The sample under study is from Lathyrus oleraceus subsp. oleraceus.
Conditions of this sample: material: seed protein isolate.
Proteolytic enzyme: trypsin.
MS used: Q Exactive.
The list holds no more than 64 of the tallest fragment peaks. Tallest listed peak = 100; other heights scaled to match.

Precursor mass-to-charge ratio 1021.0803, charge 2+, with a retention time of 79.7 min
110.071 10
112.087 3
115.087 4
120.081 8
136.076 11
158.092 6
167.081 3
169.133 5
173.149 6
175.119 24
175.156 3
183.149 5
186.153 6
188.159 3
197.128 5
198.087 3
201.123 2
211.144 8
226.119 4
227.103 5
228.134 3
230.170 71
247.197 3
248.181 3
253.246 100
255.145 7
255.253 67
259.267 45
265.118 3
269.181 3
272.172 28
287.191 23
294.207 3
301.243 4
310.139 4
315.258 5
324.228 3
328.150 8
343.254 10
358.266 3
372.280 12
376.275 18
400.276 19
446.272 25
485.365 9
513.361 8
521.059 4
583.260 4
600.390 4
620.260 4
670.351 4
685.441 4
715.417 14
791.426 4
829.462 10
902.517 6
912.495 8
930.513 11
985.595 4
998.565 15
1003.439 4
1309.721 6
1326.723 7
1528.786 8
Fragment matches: {"112.087": "imm(R-NH3)", "158.092": "y1-NH3", "175.119": "y1", "230.170": "tag ion", "287.191": "b1", "324.228": "internal-LPL", "372.280": "a2", "400.276": "b2", "446.272": "y4", "485.365": "a3", "513.361": "b3", "600.390": "b4", "715.417": "b5", "829.462": "b6", "902.517": "a7", "912.495": "b7-H2O", "930.513": "b7", "998.565": "y9", "1309.721": "y12-NH3", "1326.723": "y12", "1528.786": "y14"}
First choice: (tmt)-GLLSDNTLPLLNDSALR
Posterior probability: 99%
Other possibilities: none
Modifications: a TMT 6/10/11-plex tag on the N-terminus
Formula: C86[13C]4H154N23[15N]O29
Mass error: +2.1 ppm
Explained intensity: 40%
Bonds covered: 10 of 16
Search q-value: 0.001
Protein match: SAM domain-containing protein (KIW84_052208, A0A9D4WM32)
Position in protein: 221-237
Precursor neutral mass: 2040.146 Da
Stretches of unproven order: P9-D13, S14-L16